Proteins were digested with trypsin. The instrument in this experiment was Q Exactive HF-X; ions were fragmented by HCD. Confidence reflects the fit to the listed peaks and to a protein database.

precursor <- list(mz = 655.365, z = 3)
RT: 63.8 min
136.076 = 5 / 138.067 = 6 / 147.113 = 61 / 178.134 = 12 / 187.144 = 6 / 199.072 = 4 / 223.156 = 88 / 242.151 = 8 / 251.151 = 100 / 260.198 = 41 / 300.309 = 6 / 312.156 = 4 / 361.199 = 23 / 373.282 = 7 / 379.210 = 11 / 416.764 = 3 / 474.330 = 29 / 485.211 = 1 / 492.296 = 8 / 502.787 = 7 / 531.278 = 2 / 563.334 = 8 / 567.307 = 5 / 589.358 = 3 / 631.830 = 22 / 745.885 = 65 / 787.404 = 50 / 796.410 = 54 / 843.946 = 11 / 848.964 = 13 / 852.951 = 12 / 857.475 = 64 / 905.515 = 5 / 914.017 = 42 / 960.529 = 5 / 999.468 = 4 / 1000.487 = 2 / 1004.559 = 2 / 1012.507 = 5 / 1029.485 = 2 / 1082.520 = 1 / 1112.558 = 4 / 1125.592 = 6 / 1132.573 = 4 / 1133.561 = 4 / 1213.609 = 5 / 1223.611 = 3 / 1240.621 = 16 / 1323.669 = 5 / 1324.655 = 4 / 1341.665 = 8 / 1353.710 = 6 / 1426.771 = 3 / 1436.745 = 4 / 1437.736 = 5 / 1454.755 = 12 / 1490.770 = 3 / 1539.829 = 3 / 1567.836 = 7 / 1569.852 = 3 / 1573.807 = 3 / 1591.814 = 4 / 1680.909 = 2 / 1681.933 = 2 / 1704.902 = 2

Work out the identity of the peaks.
y1 (147.113) | y2 (260.198) | y3 (373.282) | y3^2 (187.144) | y4 (474.330) | y5 (589.358) | y8 (960.529) | y10 (1132.573) | y15^2 (857.475) | y16^2 (914.017) | b2 (251.151) | b3 (379.210) | b4 (492.296) | b5 (563.334) | b7^2 (416.764) | b9 (1004.559) | b9^2 (502.787) | b10^2 (567.307) | b11^2 (631.830) | b13 (1490.770) | b13^2 (745.885) | b14 (1591.814) | b14^2 (796.410) | b15 (1704.902) | b15^2 (852.951) | y15-17^2 (848.964) | b3-18 (361.199) | b14-18 (1573.807) | b14-18^2 (787.404) | b15-18^2 (843.946) | a2 (223.156) | internal LQ (242.151)

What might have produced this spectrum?
HLQLAIRGDEELDTLIK [99%]

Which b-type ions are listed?
b2, b3, b4, b5, b7, b9, b10, b11, b13, b14 and b15.

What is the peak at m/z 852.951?
m/z 852.951 corresponds to b15^2, i.e. the first 15 residues (HLQLAIRGDEELDTL), charge 2+.